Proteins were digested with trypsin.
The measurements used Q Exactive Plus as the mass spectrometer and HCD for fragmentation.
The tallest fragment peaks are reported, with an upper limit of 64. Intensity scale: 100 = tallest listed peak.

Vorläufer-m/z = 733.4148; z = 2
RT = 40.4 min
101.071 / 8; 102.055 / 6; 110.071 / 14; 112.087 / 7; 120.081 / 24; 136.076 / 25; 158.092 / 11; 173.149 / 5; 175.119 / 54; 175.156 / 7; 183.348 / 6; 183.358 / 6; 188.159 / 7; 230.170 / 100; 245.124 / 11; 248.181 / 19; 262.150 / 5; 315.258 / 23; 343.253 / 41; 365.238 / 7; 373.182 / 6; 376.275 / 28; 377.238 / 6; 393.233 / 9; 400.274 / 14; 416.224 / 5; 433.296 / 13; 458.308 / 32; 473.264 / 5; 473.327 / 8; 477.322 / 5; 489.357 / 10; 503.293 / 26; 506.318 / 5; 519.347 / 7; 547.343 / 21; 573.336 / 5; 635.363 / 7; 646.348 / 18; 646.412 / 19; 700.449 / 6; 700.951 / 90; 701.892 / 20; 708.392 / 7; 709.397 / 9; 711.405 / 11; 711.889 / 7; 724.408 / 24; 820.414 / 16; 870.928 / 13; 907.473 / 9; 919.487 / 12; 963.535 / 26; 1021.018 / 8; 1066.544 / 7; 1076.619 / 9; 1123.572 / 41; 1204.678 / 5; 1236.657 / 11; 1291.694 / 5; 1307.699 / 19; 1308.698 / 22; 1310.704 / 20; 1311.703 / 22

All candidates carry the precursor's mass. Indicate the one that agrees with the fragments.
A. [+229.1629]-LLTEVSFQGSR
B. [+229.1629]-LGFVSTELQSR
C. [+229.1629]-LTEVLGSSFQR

B, [+229.1629]-LGFVSTELQSR. Series b and y, matched ions: 6 for A, 14 for B and 5 for C.

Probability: 99%
Fragment matches: imm(Q) = 101.071, imm(E) = 102.055, imm(R-NH3) = 112.087, imm(F) = 120.081, y1-NH3 = 158.092, y1 = 175.119, cleaved tag = 230.170, y2-NH3 = 245.124, y2 = 262.150, a1 = 315.258, b1 = 343.253, y3-NH3 = 373.182, b2 = 400.274, y4 = 503.293, a3 = 519.347, b3 = 547.343, b4 = 646.412, p-H2O²⁺ = 724.408, y7 = 820.414, y8 = 919.487, b7 = 963.535, y9 = 1066.544, b8 = 1076.619, y10 = 1123.572, b9 = 1204.678